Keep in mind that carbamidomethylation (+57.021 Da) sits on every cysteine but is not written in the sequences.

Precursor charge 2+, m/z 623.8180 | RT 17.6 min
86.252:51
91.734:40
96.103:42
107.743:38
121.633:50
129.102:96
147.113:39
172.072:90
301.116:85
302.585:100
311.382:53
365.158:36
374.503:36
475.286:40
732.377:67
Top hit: NGETIEQSQIK
Assignment confidence: near certain, 99%
Runners-up: -
PTMs: none
Formula: C51H87N15O21
Calculated monoisotopic mass: 1245.6201 Da
Precursor mass error: +1.1 ppm
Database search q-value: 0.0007
Protein match: Cullin-1 (ASPBRDRAFT_194556, A0A1L9UPP8)
Location: 181-191
Taxon: Aspergillus brasiliensis
Neutral mass: 1245.621 Da
Order not fixed by the main ion series: N1-G2, T4-I5, E6-Q7, S8-I10
Fragment matches: 129.102: y1-H2O; 172.072: b2; 301.116: b3; 732.377: y6; 475.286: y4; 147.113: y1

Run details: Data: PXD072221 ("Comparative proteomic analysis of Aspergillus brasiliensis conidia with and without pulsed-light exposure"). Source species: Aspergillus brasiliensis CBS 101740. Proteins were cut into peptides with trypsin. Analysis was carried out on Q Exactive HF.